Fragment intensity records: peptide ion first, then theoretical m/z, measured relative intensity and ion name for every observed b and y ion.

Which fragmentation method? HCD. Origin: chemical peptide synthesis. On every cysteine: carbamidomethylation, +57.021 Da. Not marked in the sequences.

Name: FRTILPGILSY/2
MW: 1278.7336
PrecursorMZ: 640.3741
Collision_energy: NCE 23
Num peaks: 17
182.081 22 y1
269.113 92 y2
304.177 1 b2
382.197 27 y3
393.237 2 b7(2+)
449.779 45 b8(2+)
506.321 54 b9(2+)
518.309 7 b4
549.837 68 b10(2+)
631.393 94 b5
649.356 64 y6
728.445 2 b6
762.440 6 y7
785.467 11 b7
898.551 88 b8
1011.635 100 b9
1098.667 15 b10

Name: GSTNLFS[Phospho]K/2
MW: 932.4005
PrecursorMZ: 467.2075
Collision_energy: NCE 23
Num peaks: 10
145.061 75 b2
147.113 46 y1
314.111 38 y2
360.151 27 b4
395.181 61 y6(2+)
461.180 58 y3
473.235 32 b5
574.264 50 y4
688.307 100 y5
789.354 87 y6

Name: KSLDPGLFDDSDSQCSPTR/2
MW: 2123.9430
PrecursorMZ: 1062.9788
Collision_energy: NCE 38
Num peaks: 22
175.119 15 y1
216.134 10 b2
276.167 7 y2
329.218 10 b3
373.219 19 y3
444.245 87 b4
460.251 17 y4
598.320 3 b6
620.282 11 y5
711.404 11 b7
748.341 10 y6
835.373 100 y7
841.360 22 y15(2+)
858.472 2 b8
950.400 10 y8
1037.432 68 y9
1152.459 40 y10
1267.486 37 y11
1414.554 39 y12
1527.638 3 y13
1584.659 7 y14
1681.712 32 y15

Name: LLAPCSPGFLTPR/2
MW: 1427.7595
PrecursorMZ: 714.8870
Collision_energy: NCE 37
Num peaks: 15
175.119 16 y1
227.175 71 b2
272.172 18 y2
298.213 4 b3
373.219 9 y3
394.227 9 y7(2+)
486.303 8 y4
566.284 27 y10(2+)
633.372 8 y5
690.393 13 y6
787.446 100 y7
874.478 81 y8
1034.509 50 y9
1131.562 70 y10
1202.599 18 y11

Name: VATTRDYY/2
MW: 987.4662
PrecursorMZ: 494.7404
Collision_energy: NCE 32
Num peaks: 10
171.113 25 b2
182.081 10 y1
345.145 2 y2
409.688 2 y6(2+)
616.273 5 y4
644.336 8 b6
717.320 17 y5
807.400 6 b7
818.368 100 y6
889.405 63 y7

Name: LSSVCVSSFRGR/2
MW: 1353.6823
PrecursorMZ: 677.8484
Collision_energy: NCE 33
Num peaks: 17
175.119 42 y1
201.123 33 b2
232.140 22 y2
288.155 19 b3
355.191 11 y6(2+)
387.224 8 b4
404.725 8 y7(2+)
484.740 28 y8(2+)
534.274 28 y9(2+)
577.790 58 y10(2+)
621.306 100 y11(2+)
709.374 33 y6
808.442 19 y7
968.473 36 y8
1067.542 8 y9
1180.578 11 b11
1241.606 8 y11

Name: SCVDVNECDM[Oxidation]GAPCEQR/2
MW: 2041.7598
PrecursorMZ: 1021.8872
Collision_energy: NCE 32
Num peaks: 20
175.119 8 y1
248.070 39 b2
303.178 12 y2
347.138 7 b3
432.220 5 y3
462.165 27 b4
561.234 6 b5
592.251 3 y4
675.277 2 b6
689.304 100 y5
760.341 8 y6
804.319 5 b7
817.362 19 y7
964.398 8 y8
1079.424 9 y9
1239.455 12 y10
1368.498 9 y11
1482.541 18 y12
1581.609 3 y13
1696.636 6 y14

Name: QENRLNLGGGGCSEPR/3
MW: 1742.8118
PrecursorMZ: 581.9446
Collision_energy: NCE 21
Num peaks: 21
272.172 33 y2
378.193 33 b6(2+)
381.664 22 y7(2+)
410.174 44 y8(2+)
434.735 44 b7(2+)
438.685 44 y9(2+)
463.246 33 b8(2+)
488.246 33 y4
495.227 33 y10(2+)
520.268 11 b10(2+)
548.778 11 b11(2+)
648.277 22 y5
705.298 33 y6
743.863 33 y14(2+)
755.379 33 b6
762.320 33 y7
819.341 67 y8
868.464 22 b7
876.363 100 y9
925.485 11 b8
989.447 11 y10